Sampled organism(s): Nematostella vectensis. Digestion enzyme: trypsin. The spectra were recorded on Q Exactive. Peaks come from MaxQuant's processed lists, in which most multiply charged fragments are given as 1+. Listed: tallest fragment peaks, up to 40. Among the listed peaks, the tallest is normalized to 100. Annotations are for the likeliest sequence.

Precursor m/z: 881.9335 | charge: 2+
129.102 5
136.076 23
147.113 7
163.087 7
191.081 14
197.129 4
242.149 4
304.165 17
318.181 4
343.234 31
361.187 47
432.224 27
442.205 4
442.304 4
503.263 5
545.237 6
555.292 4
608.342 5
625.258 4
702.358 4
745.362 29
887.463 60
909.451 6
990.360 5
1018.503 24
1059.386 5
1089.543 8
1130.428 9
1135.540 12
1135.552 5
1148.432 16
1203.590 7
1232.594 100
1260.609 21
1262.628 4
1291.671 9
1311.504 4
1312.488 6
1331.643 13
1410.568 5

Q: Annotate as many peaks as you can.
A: y8 887.463 | b3 361.187 | y3 343.234 | b8 745.362 | b4 432.224 | y9 1018.503 | y12 1260.609 | b2 304.165 | b1 191.081 | y13 1331.643 | y10 1089.543 | y11 1203.590 | a1 163.087 | y1 147.113 | int(PTSC[Carbamidomethyl]V) 545.237 | b5 503.263 | y1-H2O 129.102 | int(LGA) 242.149 | int(VP) 197.129 | y4 442.304

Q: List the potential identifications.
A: [Carbamyl]-FLGAAGNAMPTSC[Carbamidomethyl]VPVK, 0.90

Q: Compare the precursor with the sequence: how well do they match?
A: Theoretical m/z 881.9344; mass error -1.0 ppm.

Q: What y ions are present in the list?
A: y1, y3, y4, y8, y9, y10, y11, y12 and y13.

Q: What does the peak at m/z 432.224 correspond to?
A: The annotation at m/z 432.224 is b4, which stands for the first 4 residues (FLGA), charge 1+.